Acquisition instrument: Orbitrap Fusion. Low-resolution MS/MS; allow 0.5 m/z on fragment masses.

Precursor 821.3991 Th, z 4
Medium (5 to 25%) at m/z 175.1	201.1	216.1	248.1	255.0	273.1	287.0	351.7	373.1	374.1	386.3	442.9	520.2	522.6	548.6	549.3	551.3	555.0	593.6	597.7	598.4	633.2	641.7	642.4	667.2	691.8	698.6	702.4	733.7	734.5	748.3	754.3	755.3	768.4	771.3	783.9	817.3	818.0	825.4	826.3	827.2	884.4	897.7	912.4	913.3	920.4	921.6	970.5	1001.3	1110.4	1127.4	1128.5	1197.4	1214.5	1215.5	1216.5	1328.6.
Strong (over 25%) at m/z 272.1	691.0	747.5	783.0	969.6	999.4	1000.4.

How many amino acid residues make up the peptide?
26 amino acid residues.

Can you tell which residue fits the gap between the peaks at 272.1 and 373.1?
Here the gap is 101.0, a match for threonine (T) with its residue mass of 101.0.

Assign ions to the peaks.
{"175.1": "y1 +R", "272.1": "y2 +P", "373.1": "y3 +T", "520.2": "y4 +F", "667.2": "y5 +F", "754.3": "y6 +S", "825.4": "y7 +A", "912.4": "y8 +S", "999.4": "y9 +S", "1127.4": "y10 +Q", "1214.5": "y11 +S", "702.4": "b2 +[TMT6plex]-K[TMT6plex]D", "351.7": "b2++", "597.7": "b6++", "633.2": "b7++ +A", "691.0": "b8++ +D", "747.5": "b9++ +L", "783.0": "b10++ +A", "826.3": "b11++ +S", "1110.4": "y10-NH3", "1197.4": "y11-NH3", "771.3": "b3-H3PO4", "386.3": "b3-H3PO4++", "442.9": "b4-H3PO4++", "549.3": "b6-H3PO4++", "641.7": "b8-H3PO4++", "698.6": "b9-H3PO4++", "969.6": "b14-H2O++", "755.3": "y6 13C", "1000.4": "y9 13C"}

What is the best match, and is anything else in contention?
[TMT6plex]-K[TMT6plex]DS[Phospho]LPDADLASC[Carbamidomethyl]GSLSQSSASFFTPR - very strong, 99%

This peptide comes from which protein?
Pleckstrin homology-like domain family B member 2 (PHLDB2, Q86SQ0), residues 511 to 536.